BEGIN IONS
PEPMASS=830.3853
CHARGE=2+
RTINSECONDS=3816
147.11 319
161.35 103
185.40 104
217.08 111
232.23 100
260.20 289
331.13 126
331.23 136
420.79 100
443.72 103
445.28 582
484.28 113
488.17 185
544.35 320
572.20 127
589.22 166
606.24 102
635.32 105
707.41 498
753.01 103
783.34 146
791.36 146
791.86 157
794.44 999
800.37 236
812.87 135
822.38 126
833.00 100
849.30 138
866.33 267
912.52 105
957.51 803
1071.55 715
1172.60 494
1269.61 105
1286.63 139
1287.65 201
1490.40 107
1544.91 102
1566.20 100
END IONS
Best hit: [+43.0058]-TDNNTNYSYVNAIK
Match confidence: tentative
Observed mass: 1658.756 Da
Assigned peaks:
794.44	y7
957.51	y8
1071.55	y9
445.28	y4
707.41	y6
1172.60	y10
544.35	y5
147.11	y1
260.20	y2
866.33	b7
488.17	b4
589.22	b5
1286.63	y11
849.30	b7-NH3
331.23	y3
572.20	b5-NH3
1269.61	y11-NH3

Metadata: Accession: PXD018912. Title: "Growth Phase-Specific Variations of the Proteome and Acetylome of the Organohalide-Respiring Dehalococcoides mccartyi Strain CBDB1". The sample was sourced from Dehalococcoides mccartyi CBDB1. The study examines how the proteome and the lysine acetylome of the organohalide-respiring bacterium Dehalococcoides mccartyi strain CBDB1 change across growth phases when it grows on 1,2,3-trichlorobenzene. Triplicate cultures were harvested in exponential and stationary phase. A second experiment also covered the inoculum and a control culture without electron acceptor, alongside transcript quantification of reductive dehalogenase genes. The digest was prepared with trypsin.